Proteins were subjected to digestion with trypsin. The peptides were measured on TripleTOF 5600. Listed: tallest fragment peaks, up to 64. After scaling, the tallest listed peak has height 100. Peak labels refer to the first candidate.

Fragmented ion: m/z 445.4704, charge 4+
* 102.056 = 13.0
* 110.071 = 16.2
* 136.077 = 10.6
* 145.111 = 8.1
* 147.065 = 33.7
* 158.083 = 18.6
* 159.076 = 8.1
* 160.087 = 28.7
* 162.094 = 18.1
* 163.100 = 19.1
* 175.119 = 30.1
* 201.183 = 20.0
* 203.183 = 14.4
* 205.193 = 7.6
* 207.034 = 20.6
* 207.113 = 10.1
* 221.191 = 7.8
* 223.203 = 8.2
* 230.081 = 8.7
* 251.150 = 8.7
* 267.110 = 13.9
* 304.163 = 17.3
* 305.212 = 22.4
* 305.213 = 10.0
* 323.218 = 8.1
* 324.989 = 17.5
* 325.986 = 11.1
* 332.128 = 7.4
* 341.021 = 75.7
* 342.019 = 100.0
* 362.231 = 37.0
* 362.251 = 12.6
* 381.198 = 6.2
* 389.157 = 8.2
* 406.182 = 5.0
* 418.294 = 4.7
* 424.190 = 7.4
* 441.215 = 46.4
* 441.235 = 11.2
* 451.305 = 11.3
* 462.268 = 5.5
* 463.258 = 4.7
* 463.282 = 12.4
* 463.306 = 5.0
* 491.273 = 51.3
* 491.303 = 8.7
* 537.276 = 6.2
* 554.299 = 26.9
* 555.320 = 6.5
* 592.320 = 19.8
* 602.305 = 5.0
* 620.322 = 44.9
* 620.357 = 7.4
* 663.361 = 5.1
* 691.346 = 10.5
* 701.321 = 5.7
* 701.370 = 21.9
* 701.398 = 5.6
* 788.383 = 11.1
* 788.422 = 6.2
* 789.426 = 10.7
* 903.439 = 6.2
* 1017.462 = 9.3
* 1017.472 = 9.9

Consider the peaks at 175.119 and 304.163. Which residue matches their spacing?
For a gap of 129.044, the match is glutamate (E), with residue mass 129.043.

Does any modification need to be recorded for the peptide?
Yes, namely an iTRAQ 8-plex tag on the N-terminus.

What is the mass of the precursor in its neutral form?
1777.852 Da, the result of (m/z minus 1.00728) times 4.

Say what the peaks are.
m/z 102.056: imm E
m/z 110.071: imm H
m/z 175.119: y_1
m/z 304.163: y_2
m/z 305.212: cleaved tag
m/z 362.231: b_1
m/z 424.190: y_3-NH3
m/z 441.215: y_3
m/z 463.282: a_2
m/z 491.273: b_2
m/z 537.276: y_4-NH3
m/z 554.299: y_4
m/z 592.320: a_3
m/z 602.305: b_3-H2O
m/z 620.322: b_3
m/z 663.361: a_4
m/z 691.346: b_4
m/z 701.370: y_5
m/z 903.439: y_7
m/z 1017.472: y_9

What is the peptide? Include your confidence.
  [iTRAQ8plex]-GEEAAGGDSFIHER, probability 0.99

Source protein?
2'-deoxynucleoside 5'-phosphate N-hydrolase 1 (DNPH1, A0ABI8AKR4), residues 65 to 78.

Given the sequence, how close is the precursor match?
Against the calculated m/z of 445.4707, the error is -0.7 ppm.

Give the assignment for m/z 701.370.
The m/z 701.370 peak is y_5, meaning the last 5 residues (FIHER), charge 1+.

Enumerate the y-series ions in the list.
y1, y2, y3, y4, y5, y7 and y9.